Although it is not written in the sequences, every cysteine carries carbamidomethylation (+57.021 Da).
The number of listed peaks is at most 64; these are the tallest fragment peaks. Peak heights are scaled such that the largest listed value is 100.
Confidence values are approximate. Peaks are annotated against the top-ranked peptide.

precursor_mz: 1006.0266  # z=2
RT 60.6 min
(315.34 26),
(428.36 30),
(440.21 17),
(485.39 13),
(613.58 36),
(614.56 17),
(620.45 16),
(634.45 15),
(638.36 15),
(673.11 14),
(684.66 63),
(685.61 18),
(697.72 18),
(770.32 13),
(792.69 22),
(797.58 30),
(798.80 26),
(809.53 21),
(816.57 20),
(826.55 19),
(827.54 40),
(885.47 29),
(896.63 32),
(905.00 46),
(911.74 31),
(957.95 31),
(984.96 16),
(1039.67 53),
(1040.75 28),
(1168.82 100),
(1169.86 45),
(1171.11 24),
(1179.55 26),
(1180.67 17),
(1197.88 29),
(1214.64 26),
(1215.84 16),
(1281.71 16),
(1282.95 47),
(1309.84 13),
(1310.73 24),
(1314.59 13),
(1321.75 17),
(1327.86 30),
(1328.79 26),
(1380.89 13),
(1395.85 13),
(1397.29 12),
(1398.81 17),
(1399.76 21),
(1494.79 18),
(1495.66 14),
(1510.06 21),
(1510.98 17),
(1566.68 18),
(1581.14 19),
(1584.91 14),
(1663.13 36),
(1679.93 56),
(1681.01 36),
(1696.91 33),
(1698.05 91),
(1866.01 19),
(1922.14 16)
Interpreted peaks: 315.34 y3 +PAK, 428.36 y4 +L, 613.58 y6 +NA, 684.66 y7 +A, 797.58 y8 +I, 1039.67 y10 +EL, 1168.82 y11 +E, 1281.71 y12 +L, 1395.85 y13 +N, 1510.06 y14 +N, 1581.14 y15 +A, 905.00 y17 2+ +NN, 1214.64 b11, 1327.86 b12 +I, 1398.81 b13 +A, 1696.91 b16 +NAL, 485.39 b5-NH3, 826.55 b8-NH3, 1309.84 b12-H2O, 1310.73 b12-NH3, 1380.89 b13-H2O, 1494.79 b14-H2O, 1679.93 b16-NH3, 614.56 y6 isotope, 685.61 y7 isotope, 1040.75 y10 isotope, 1169.86 y11 isotope, 1328.79 b12 isotope, 1495.66 b14-H2O isotope, 1510.98 y14 isotope, 1681.01 b16-NH3 isotope
Top candidate: TTNNANNLEELIANALPAK 99%
Precursor error: +0.2 ppm; Explained intensity: 54%; Bonds covered: 12 of 18; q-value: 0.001; Peptide ends: one end was not made by the enzyme; Stretches of unproven order: E10-L11, N14-A15, P17-K19

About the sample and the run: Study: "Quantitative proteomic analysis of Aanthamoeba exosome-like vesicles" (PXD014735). The sample was sourced from Acanthamoeba castellanii. EVs isolated from cell-free PYG culture medium by centrifugation and exosome isolation reagent; 10 µg protein reduced, alkylated, trypsin digested in solution, desalted; nanoLC-LTQ-Orbitrap, CID, label-free. Sample conditions: strain: ATCC 30010; material: extracellular vesicles from culture supernatant; medium: PYG medium (proteose peptone yeast extract glucose); extract: exosome-like vesicle protein, trypsin digest, desalted. The protease here was trypsin. The instrument in this experiment was LTQ Orbitrap; ions were fragmented by CID. Fragment m/z values are accurate only to about 0.5.